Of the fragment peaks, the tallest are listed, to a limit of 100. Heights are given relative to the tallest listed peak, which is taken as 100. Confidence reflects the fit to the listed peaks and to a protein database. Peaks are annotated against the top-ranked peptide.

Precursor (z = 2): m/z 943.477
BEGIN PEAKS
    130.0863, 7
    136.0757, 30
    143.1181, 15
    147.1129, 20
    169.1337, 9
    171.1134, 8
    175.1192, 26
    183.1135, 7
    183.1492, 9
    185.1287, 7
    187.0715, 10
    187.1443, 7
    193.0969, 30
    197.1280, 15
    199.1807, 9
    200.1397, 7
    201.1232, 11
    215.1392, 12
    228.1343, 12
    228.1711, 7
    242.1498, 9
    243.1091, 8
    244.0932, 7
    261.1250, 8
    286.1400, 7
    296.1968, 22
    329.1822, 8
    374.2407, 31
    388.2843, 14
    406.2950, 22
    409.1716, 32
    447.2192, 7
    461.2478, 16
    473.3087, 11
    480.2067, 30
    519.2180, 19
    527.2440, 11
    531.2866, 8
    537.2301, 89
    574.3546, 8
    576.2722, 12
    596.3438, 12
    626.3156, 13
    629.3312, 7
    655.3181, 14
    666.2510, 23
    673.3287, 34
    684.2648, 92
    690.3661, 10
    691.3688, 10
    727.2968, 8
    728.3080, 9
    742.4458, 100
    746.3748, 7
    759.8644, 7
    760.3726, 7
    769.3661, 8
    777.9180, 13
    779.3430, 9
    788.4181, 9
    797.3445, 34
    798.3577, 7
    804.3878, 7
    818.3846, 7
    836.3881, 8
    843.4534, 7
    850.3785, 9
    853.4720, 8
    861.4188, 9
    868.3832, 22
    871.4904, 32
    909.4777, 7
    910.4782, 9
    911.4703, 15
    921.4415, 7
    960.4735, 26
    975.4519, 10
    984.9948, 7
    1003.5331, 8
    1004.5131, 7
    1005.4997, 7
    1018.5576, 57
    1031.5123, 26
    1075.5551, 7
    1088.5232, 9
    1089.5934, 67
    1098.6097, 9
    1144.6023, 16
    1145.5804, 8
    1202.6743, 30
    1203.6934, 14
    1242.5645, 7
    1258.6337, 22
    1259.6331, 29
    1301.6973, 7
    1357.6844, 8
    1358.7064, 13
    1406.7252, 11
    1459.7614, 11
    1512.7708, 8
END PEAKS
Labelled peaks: 130.0863: y1-NH3 | 143.1181: a2 | 147.1129: y1 | 171.1134: b2 | 183.1135: internal TV-H2O | 185.1287: internal LA | 200.1397: internal NI-CO | 201.1232: internal TV | 228.1343: internal NI | 261.1250: internal M(ox)L | 374.2407: y3 | 409.1716: b4 | 473.3087: y4 | 480.2067: b5 | 519.2180: b6-H2O | 537.2301: b6 | 574.3546: y5 | 596.3438: internal PATVNI | 666.2510: b7-H2O | 684.2648: b7 | 742.4458: y7 | 779.3430: b8-H2O | 797.3445: b8 | 804.3878: b9-CH4SO | 850.3785: b9-H2O | 853.4720: y8-H2O | 868.3832: b9 | 871.4904: y8 | 911.4703: parent-CH4SO++ | 1018.5576: y9 | 1089.5934: y10 | 1202.6743: y11 | 1406.7252: y13 | 1459.7614: y14-H2O
Top hit: LGTDAGM(ox)LAFEPATVNIK and a sodium ion in place of a proton (+21.982 Da), position not fixed by the fragments
Match probability: 0.90
Observed mass: 1884.939 Da

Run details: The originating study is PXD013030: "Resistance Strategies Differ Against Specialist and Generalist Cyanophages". Conditions of this sample: organism: Synechococcus; treatment: cyanophage infection. The proteins underwent trypsin digestion. MS/MS on Q Exactive, fragmentation by HCD.